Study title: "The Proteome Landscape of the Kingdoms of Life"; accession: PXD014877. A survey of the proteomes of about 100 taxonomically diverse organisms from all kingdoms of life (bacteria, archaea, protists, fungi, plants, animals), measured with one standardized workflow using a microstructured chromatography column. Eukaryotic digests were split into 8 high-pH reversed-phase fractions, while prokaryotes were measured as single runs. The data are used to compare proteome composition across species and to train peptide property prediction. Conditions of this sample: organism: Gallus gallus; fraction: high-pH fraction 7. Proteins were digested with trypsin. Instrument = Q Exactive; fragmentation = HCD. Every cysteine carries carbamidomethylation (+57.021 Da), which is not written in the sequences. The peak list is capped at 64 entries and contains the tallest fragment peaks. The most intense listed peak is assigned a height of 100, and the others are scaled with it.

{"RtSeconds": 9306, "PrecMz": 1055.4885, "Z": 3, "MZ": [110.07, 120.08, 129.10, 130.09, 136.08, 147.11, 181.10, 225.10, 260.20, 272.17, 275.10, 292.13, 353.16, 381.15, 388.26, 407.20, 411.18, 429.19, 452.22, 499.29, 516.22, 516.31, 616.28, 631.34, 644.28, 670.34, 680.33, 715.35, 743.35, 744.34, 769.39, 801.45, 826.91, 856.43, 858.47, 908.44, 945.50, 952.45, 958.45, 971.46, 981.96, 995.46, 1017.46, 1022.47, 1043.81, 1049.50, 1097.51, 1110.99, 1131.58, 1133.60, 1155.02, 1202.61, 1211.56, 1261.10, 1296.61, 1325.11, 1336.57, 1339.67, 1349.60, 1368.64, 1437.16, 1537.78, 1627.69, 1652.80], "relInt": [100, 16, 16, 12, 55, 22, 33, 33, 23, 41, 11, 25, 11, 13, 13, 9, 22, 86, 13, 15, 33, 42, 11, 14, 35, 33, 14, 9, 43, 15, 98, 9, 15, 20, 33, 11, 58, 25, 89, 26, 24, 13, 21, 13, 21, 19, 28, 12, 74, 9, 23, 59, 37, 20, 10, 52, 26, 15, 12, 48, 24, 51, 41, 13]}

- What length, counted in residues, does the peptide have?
  28 residues long.

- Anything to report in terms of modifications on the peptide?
  Negative.

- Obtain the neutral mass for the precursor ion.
  3163.444 Da, obtained as 3 × (m/z − 1.00728).

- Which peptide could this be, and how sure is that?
  YQHSGAVLDCAFYDPTHAWSGGLDQQLK, 99%

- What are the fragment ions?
  110.07 imm(H)
120.08 imm(F)
129.10 y1-H2O
130.09 y1-NH3
136.08 imm(Y)
147.11 y1
225.10 HS internal
260.20 y2
275.10 b2-NH3
292.13 b2
353.16 QHS internal
388.26 y3
407.20 PTHA internal
411.18 b3-H2O
429.19 b3
499.29 y4-NH3
516.22 b4
516.31 y4
616.28 a6
631.34 y5
644.28 b6
670.34 y12++
715.35 a7
743.35 b7
769.39 y14++
801.45 y7
826.91 y15++
856.43 b8
858.47 y8
908.44 y16++
945.50 y9
958.45 y26+++
971.46 b9
1049.50 parent-H2O+++
1097.51 y19++
1131.58 y10
1155.02 y20++
1202.61 y11
1211.56 y21++
1261.10 y22++
1296.61 y23++
1339.67 y12
1349.60 b12
1368.64 y25++
1437.16 y26++
1537.78 y14
1627.69 b14
1652.80 y15